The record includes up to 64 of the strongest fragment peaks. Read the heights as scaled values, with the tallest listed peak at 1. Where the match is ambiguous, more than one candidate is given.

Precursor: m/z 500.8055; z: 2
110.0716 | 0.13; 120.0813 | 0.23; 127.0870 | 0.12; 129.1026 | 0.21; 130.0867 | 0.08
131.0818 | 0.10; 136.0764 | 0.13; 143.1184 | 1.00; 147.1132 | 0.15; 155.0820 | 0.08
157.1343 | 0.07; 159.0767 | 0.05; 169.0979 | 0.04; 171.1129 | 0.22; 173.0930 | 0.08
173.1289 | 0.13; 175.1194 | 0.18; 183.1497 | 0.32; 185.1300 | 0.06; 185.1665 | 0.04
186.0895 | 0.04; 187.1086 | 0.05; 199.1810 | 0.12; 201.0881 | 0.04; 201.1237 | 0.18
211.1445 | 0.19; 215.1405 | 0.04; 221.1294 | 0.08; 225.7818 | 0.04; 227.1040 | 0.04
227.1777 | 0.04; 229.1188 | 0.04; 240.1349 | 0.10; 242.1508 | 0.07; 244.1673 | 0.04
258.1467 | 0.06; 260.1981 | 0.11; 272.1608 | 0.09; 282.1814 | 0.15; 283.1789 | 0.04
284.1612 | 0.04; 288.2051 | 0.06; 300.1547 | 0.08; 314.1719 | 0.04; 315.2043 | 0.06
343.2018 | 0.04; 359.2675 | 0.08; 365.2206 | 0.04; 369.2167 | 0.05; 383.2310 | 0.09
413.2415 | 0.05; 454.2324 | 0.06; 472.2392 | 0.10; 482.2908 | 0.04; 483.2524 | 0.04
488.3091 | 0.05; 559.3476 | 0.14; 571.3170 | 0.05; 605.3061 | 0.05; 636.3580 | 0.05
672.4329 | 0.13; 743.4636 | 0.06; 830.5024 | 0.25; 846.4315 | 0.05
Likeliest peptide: GISALAEVLK (confidence 0.50) or GISAIAEVLK (confidence 0.50)
Precursor neutral mass: 999.596 Da
Peak annotations (top candidate): 143.1184 a2, 830.5024 y8, 171.1129 b2, 129.1026 y1-H2O, 147.1132 y1, 559.3476 y5, 672.4329 y6, 260.1981 y2, 240.1349 b3-H2O, 272.1608 int(ISA), 130.0867 y1-NH3, 300.1547 int(AEV), 359.2675 y3, 743.4636 y7, 258.1467 b3, 413.2415 int(LAEV), 488.3091 y4, 314.1719 int(LAE), 343.2018 int(SALA)

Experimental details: Proteolysis was carried out with trypsin. Dissociation method: HCD.